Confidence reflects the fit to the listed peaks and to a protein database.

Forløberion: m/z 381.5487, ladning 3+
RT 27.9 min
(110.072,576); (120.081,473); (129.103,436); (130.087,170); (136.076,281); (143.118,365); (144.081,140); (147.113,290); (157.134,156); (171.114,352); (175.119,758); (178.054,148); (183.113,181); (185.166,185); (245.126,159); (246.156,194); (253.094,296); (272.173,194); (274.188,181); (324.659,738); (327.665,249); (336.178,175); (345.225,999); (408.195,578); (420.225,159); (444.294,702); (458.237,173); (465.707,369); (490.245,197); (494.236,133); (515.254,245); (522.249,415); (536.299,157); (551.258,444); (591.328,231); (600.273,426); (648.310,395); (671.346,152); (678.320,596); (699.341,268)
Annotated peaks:
y1 175.12
y2 274.19
y3 345.23
y4 444.29
y9^2 536.30
b5 600.27
a6 671.35
b6 699.34
Call: ADREQVVAVR (confidence 99%)
Molecular formula: C47H83N17O16 | Error: +3.4 ppm | Share of listed intensity explained: 27% | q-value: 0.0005 | Protein match: DUF3892 domain-containing protein (KB449_10095, A0ABT6TEY7) | Residues: 2-11 | Order not shown by the fragments: D2-Q5

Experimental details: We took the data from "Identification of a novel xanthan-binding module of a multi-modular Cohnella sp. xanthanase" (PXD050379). Taxon: Cohnella sp. Conditions of this sample: strain: 56 VKM B-36720; genome: JAZDQE000000000; material: culture supernatant (secretome); extract: in-gel tryptic digest. The proteins were cleaved with trypsin. The measurements used Q Exactive HF as the mass spectrometer and HCD for fragmentation.